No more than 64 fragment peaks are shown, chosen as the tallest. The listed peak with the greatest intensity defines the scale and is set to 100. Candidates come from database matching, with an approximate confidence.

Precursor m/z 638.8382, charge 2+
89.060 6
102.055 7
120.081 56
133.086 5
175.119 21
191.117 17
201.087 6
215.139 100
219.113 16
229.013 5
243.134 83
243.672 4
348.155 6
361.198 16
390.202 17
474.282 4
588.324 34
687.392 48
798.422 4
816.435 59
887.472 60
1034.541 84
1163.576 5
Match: LEFAEVNLWR
Assignment confidence: 99%
PTMs: none | Chemical formula: C60H89N15O16 | Monoisotopic mass: 1275.6612 Da | Explained intensity: 97% | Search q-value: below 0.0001 | Source protein: Large ribosomal subunit protein uL15 (rplO, B8H4F3) | Precursor neutral mass: 1275.662 Da | Order taken from the database: none
Assigned peaks:
89.060 6 unassigned
102.055 7 Imm-E
120.081 56 Imm-F
133.086 5 unassigned
175.119 21 y1+
191.117 17 int. FA-CO
201.087 6 int. AE
215.139 100 a2+
219.113 16 int. FA
229.013 5 unassigned
243.134 83 b2+
243.672 4 unassigned
348.155 6 int. EFA
361.198 16 y2+
390.202 17 b3+
474.282 4 y3+
588.324 34 y4+
687.392 48 y5+
798.422 4 y6-H2O+
816.435 59 y6+
887.472 60 y7+
1034.541 84 y8+
1163.576 5 y9+

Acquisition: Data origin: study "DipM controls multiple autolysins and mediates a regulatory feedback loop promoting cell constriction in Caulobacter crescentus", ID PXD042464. The sample was prepared from Caulobacter vibrioides. Sample conditions: strain: NA1000 derivative; material: cells; extract: anti-FLAG co-immunoprecipitation after formaldehyde crosslinking. The proteins had been digested by trypsin. Instrument = Q Exactive Plus; fragmentation = HCD.